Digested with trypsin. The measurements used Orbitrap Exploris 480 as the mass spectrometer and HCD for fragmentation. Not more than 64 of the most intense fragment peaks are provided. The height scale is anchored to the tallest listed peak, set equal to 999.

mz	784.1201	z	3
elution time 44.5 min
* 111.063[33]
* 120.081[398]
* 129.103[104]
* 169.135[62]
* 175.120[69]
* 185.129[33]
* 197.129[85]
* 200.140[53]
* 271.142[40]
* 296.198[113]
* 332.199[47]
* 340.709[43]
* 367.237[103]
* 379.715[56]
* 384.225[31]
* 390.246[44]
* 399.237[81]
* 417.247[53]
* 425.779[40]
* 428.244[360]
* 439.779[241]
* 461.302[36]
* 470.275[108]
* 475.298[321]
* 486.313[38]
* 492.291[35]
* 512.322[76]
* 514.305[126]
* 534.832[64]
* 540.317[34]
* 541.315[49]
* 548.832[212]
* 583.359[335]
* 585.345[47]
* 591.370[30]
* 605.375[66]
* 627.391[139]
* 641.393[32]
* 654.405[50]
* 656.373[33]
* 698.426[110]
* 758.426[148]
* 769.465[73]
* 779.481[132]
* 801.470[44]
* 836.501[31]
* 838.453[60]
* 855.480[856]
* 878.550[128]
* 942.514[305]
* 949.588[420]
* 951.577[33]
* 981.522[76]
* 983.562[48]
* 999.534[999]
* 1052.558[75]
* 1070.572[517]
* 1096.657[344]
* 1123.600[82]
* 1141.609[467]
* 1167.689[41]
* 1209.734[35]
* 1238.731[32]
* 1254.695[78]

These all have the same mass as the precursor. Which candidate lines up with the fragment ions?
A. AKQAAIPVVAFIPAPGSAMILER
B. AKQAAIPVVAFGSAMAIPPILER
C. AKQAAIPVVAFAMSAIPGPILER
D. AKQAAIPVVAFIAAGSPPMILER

D. Matching the b and y ions to the spectrum gives 19 for A, 18 for B, 18 for C and 26 for D.

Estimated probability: 99%
Annotation:
y1 175.120
y3 417.247
y6 758.426
y6^2 379.715
y7 855.480
y7^2 428.244
y8 942.514
y9 999.534
y10 1070.572
y11 1141.609
y12 1254.695
b2 200.140
b4 399.237
b5 470.275
b6 583.359
b7^2 340.709
b8 779.481
b8^2 390.246
b9 878.550
b9^2 439.779
b10 949.588
b10^2 475.298
b11 1096.657
b11^2 548.832
b12 1209.734
b12^2 605.375
y4-H2O 512.322
y7-NH3 838.453
y9-H2O 981.522
y10-H2O 1052.558
y11-H2O 1123.600
b7-NH3^2 332.199
b11-NH3^2 540.317
PV-CO internal 169.135
AI internal 185.129
PV internal 197.129
QAA internal 271.142
PVV internal 296.198
PVVA internal 367.237
QAAI internal 384.225
PVVAF internal 514.305
PVVAFI internal 627.391
imm(F) 120.081